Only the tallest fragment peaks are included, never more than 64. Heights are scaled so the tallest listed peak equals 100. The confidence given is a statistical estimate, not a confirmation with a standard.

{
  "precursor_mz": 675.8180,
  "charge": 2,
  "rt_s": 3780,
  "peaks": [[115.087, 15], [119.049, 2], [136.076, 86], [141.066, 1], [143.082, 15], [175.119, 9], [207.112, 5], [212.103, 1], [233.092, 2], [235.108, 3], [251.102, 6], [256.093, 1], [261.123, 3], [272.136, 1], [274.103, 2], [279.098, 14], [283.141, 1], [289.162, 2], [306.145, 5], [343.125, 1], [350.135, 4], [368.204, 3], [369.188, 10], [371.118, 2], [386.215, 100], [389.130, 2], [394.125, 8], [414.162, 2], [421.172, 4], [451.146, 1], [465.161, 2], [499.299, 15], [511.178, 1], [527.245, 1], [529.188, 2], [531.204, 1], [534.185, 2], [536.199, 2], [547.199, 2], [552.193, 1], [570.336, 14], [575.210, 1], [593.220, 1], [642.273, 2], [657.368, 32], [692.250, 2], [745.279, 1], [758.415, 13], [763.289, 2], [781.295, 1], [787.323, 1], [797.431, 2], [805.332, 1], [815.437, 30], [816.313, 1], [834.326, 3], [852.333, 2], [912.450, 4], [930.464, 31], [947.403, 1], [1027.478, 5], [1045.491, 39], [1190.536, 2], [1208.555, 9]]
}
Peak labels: 175.119 -> y1+ +R | 289.162 -> y2+ +N | 386.215 -> y3+ +P | 499.299 -> y4+ +I | 570.336 -> y5+ +A | 657.368 -> y6+ +S | 758.415 -> y7+ +T | 815.437 -> y8+ +G | 930.464 -> y9+ +N[Deamidated] | 1045.491 -> y10+ +D | 1208.555 -> y11+ +Y | 143.082 -> b2+ +AA | 306.145 -> b3+ +Y | 421.172 -> b4+ +D | 536.199 -> b5+ +N[Deamidated] | 593.220 -> b6+ +G | 781.295 -> b8+ +TS | 852.333 -> b9+ +A | 272.136 -> y2-NH3+ | 368.204 -> y3-H2O+ | 369.188 -> y3-NH3+ | 797.431 -> y8-H2O+ | 912.450 -> y9-H2O+ | 1027.478 -> y10-H2O+ | 1190.536 -> y11-H2O+ | 575.210 -> b6-H2O+ | 763.289 -> b8-H2O+ | 834.326 -> b9-H2O+ | 947.403 -> b10-H2O+ | 115.087 -> a2+ | 207.112 -> int(AY-CO) | 212.103 -> int(PN) | 235.108 -> int(AY) | 251.102 -> int(YD-CO) | 256.093 -> int(N[Deamidated]GT-H2O) | 274.103 -> int(N[Deamidated]GT) | 279.098 -> int(YD) | 350.135 -> int(AYD) | 389.130 -> int(DN[Deamidated]GT) | 394.125 -> int(YDN[Deamidated]) | 451.146 -> int(YDN[Deamidated]G) | 465.161 -> int(AYDN[Deamidated]) | 136.076 -> immonium Y
Proposed sequence: AAYDN[Deamidated]GTSAIPNR
Confidence: 99%
Other contenders: n/a
Mods: deamidation on N5 | Molecular formula: C56H87N17O22 | Share of listed intensity explained: 94% | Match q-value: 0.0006 | Stretches of unproven order: none

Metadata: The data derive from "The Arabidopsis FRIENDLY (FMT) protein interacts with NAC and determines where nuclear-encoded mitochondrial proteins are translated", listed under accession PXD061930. The sample was taken from Arabidopsis thaliana. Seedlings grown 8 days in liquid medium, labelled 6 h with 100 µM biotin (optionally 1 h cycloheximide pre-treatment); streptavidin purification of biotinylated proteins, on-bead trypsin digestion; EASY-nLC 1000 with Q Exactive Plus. Enzymatic digestion was performed using trypsin. The mass spectrometer was Q Exactive Plus.